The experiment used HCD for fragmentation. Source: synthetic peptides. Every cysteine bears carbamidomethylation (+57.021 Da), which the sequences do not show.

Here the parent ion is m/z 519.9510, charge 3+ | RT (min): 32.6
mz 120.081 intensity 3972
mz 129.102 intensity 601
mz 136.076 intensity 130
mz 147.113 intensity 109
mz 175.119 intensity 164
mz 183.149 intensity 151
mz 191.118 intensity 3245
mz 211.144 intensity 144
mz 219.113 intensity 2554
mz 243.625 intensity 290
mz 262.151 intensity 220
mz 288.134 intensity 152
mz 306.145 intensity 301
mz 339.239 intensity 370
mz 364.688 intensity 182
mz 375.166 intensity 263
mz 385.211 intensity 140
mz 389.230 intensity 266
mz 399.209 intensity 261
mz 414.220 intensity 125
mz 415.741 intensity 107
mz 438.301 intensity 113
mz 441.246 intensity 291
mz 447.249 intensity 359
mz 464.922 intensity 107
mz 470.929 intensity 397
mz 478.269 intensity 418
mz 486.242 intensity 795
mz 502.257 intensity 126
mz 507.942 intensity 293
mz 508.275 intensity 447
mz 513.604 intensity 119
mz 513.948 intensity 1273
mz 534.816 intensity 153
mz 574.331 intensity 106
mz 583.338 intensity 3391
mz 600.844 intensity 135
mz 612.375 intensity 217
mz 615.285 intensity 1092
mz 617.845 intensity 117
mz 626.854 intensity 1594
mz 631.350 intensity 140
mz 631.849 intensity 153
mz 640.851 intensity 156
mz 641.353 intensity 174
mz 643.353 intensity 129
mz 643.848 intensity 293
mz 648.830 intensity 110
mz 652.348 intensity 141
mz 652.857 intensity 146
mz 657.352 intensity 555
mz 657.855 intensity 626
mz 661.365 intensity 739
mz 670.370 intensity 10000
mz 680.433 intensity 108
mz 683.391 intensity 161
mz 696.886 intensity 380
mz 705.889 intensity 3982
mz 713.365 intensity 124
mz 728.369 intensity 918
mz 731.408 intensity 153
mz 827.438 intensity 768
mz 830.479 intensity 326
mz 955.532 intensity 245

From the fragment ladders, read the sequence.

A precursor at m/z 519.9510 with charge 3+ means a neutral mass of 1556.831 Da.

Stepping through the y ions from the C-terminus, beginning from water plus a proton (19.018):
y1 175.119: +156.101 = R
y2 262.151: +87.032 = S
y3 399.209: +137.058 = H
y4 486.242: +87.033 = S
y5 615.285: +129.043 = E
y6 728.369: +113.084 = L/I
y7 827.438: +99.069 = V
y8 955.532: +128.094 = K
Difference between MH+ and the last y ion: 602.31 = unidentified residues

Starting from a proton (1.007), the b series reads from the N-terminus:
b2 219.113: +218.106 = a gap that could be A + F
b3 306.145: +87.032 = S
b? 731.408: +425.263 = unidentified residues
b? 830.479: +99.071 = V

Given the precursor mass, the b ion at 306.145 and the y ion at 955.532 break bonds that are 297.17 apart: unidentified residues

Reading, N- to C-terminus: <218.106>S<297.17>KVLESHSR (unresolved stretches are given as masses). L = Leu or Ile.

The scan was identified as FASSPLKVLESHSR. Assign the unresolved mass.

218.106 Da is FA, whose residues add up to 218.106.
297.17 Da is SPL, whose residues add up to 297.169.
The whole peptide comes to 1556.831 Da, against 1556.831 measured.

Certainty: 0.99
Peaks accounted for: 175.119 y1, 262.151 y2, 399.209 y3, 486.242 y4, 243.625 y4++, 615.285 y5, 728.369 y6, 364.688 y6++, 827.438 y7, 414.220 y7++, 955.532 y8, 478.269 y8++, 534.816 y9++, 583.338 y10++, 626.854 y11++, 670.370 y12++, 447.249 y12+++, 705.889 y13++, 470.929 y13+++, 219.113 b2, 306.145 b3, 731.408 b7, 830.479 b8, 415.741 b8++, 574.331 y10-H2O++, 617.845 y11-H2O++, 661.365 y12-H2O++, 696.886 y13-H2O++, 288.134 b3-H2O, 375.166 b4-H2O, 191.118 a2, 513.948 precursor-H2O+++, 183.149 internal PL-CO, 211.144 internal PL, 339.239 internal PLK, 385.211 internal SSPL, 680.433 internal PLKVLE, 120.081 immonium F